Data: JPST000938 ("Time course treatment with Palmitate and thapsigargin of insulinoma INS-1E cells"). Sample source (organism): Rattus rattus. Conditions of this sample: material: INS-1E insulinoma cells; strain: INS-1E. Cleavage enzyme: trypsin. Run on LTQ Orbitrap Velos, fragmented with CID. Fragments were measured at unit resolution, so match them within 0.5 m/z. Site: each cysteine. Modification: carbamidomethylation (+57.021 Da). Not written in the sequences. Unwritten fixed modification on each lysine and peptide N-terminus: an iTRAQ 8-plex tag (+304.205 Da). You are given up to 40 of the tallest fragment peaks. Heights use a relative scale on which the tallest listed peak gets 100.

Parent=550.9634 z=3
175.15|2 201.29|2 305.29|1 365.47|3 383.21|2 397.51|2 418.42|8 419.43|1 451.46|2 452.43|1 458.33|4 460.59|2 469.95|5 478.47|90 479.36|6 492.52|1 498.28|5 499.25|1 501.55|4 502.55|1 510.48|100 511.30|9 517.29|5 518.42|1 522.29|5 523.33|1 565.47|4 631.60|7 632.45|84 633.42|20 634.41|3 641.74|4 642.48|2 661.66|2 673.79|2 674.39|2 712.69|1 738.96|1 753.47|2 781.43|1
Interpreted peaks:
397.51 → y6++
418.42 → b1+
419.43 → b1+ 13C
510.48 → y8++
517.29 → b2+
518.42 → b2+ 13C
522.29 → y4+
523.33 → y4+ 13C
565.47 → b7++
632.45 → b3+
633.42 → b3+ 13C
Call: LVDPERDM(ox)SLR
Assignment confidence: secure
Modified residues: oxidation on M8
Formula: C62[13C]7H119N20[15N]O23S
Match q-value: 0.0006